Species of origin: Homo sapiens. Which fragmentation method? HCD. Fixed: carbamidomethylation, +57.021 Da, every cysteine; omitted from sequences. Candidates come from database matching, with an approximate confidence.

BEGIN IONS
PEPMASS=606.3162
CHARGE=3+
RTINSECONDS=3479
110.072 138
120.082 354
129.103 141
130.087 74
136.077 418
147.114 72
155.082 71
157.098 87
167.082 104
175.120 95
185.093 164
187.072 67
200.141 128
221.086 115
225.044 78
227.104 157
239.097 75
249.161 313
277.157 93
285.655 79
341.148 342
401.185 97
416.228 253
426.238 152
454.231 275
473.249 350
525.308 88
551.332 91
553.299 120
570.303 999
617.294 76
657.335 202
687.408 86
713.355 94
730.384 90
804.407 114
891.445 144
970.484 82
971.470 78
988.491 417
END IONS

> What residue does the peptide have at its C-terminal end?
Arginine (R)

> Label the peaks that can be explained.
175.120 = y1+, 416.228 = y4+, 473.249 = y5+, 570.303 = y6+, 285.655 = y6++, 657.335 = y7+, 804.407 = y8+, 891.445 = y9+, 988.491 = y10+, 277.157 = b2+, 617.294 = b5+, 730.384 = b6+, 970.484 = y10-H2O+, 971.470 = y10-NH3+, 713.355 = b6-NH3+, 249.161 = a2+, 155.082 = internal PG, 157.098 = internal PS-CO, 167.082 = internal PS-H2O, 185.093 = internal PS, 227.104 = internal PE, 341.148 = internal PEN, 454.231 = internal PENI, 553.299 = internal PENIV, 120.082 = imm F, 136.077 = imm Y

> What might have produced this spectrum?
LYPENIVPSFSPGPSGR
Confidence: almost certain

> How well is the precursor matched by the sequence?
The calculated m/z is 606.3125, so the error is +6.2 ppm.

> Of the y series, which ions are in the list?
y1, y4, y5, y6, y7, y8, y9 and y10.